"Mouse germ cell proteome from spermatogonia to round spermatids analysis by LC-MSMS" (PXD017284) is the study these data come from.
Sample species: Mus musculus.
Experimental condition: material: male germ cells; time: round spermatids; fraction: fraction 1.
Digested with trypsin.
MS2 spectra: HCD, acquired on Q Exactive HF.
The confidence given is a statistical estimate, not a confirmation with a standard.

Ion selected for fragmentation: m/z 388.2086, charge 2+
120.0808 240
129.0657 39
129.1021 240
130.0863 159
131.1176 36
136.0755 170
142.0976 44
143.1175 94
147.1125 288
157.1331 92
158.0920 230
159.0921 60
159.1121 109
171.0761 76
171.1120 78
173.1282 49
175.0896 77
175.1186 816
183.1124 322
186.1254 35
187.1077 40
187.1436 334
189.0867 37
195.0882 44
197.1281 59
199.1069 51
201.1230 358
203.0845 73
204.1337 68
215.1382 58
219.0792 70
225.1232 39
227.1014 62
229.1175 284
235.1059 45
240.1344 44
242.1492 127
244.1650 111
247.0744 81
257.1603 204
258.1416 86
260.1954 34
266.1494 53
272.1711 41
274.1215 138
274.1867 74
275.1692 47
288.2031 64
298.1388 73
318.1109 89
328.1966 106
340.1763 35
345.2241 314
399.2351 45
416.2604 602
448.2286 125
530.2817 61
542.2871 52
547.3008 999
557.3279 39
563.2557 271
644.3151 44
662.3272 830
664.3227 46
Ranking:
- LDMAAVR 99%
Elemental formula: C32H58N10O10S | Theoretical neutral mass: 774.4058 Da | Share of listed intensity explained: 59% | Cleavages seen: 6 of 6 | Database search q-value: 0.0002 | From protein: DNA mismatch repair protein Msh2 (Msh2, P43247) | Position in protein: 302-308 | Precursor neutral mass: 774.403 Da | Residues the ladder does not order: none
What each peak is:
175.1186: y1
274.1867: y2
345.2241: y3
416.2604: y4
547.3008: y5
662.3272: y6
229.1175: b2
158.0920: y1-NH3
257.1603: y2-NH3
328.1966: y3-NH3
399.2351: y4-NH3
644.3151: y6-H2O
201.1230: a2
143.1175: internal AV-CO
171.1120: internal AV
175.0896: internal MA-CO
203.0845: internal MA
219.0792: internal DM-CO
242.1492: internal AAV
247.0744: internal DM
274.1215: internal MAA
318.1109: internal DMA